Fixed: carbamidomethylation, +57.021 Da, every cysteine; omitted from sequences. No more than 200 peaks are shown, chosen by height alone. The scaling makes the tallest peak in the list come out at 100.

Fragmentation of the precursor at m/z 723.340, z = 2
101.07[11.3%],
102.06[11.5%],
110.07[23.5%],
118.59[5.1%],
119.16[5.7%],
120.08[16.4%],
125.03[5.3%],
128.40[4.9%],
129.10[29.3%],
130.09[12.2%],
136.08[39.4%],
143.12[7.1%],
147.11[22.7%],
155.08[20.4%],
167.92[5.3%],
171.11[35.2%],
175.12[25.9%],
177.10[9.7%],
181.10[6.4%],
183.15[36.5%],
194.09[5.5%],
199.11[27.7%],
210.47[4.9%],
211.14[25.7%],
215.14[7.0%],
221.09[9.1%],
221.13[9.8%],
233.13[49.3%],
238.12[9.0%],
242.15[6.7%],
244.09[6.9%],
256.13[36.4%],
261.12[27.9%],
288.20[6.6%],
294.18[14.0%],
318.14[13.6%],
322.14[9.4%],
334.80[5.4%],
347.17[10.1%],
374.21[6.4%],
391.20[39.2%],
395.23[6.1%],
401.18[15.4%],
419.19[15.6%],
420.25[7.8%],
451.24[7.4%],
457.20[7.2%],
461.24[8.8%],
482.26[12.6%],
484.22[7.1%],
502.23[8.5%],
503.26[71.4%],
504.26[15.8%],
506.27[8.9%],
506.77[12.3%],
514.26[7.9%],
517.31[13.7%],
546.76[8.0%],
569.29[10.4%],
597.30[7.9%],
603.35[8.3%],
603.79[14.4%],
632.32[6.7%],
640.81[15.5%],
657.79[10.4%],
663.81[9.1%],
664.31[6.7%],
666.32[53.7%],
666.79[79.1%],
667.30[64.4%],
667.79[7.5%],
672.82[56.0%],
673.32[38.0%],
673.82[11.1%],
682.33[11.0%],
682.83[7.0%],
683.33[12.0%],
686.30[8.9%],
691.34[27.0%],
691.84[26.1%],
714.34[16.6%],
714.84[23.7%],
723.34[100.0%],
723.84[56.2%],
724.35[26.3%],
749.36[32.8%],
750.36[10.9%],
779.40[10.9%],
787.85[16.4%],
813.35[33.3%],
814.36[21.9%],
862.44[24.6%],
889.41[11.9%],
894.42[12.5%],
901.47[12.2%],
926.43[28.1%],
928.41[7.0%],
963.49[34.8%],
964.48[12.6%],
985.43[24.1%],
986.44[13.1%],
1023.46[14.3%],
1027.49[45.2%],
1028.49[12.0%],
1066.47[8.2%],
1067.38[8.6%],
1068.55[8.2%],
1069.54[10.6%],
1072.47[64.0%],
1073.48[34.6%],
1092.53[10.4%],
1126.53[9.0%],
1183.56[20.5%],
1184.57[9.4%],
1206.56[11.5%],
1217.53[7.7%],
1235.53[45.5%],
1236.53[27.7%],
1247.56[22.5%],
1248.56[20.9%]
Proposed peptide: LPYSGNMNSSTFK (prob. 0.99)
Molecular formula: C63H96N16O21S
Matched intensity: 37%
Backbone bonds with an ion: 11 of 12
Identified fragments: {"120.08": "imm(F)", "129.10": "y1-18", "130.09": "y1-17", "136.08": "imm(Y)", "147.11": "y1", "183.15": "a2", "211.14": "b2", "294.18": "y2", "374.21": "b3", "395.23": "y3", "461.24": "b4", "482.26": "y4", "484.22": "y9-18^2+", "569.29": "y5", "657.79": "y12-18^2+", "666.32": "y6-17", "666.79": "y12^2+", "667.30": "y12^2+ iso1", "683.33": "y6", "714.34": "p-18^2+", "714.84": "p-17^2+", "723.34": "p^2+", "723.84": "p^2+ iso1", "928.41": "y8", "985.43": "y9", "986.44": "y9 iso1", "1072.47": "y10", "1217.53": "y11-18", "1235.53": "y11", "1236.53": "y11 iso1"}
Likely co-fragmented peptide: TPGYTLM(ox)YPSSGR, charge 2, m/z 723.34; its peaks: y1 175.12, b2 199.11, b3 256.13, b4 419.19, y5 503.26, y7 813.35, y8 926.43, y9 1027.49

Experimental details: Organism of origin: Marchantia polymorpha. Sample details: run type: fraction series; material: thallus with rhizoids; pooled conditions: Tak-1, Tak-2, Mpfer-1, Mpmri-1; extract: strong cation exchange fractionation; fraction: SCX fraction 7. Protease for the digest: trypsin. Data were collected with HCD fragmentation on Q Exactive Plus.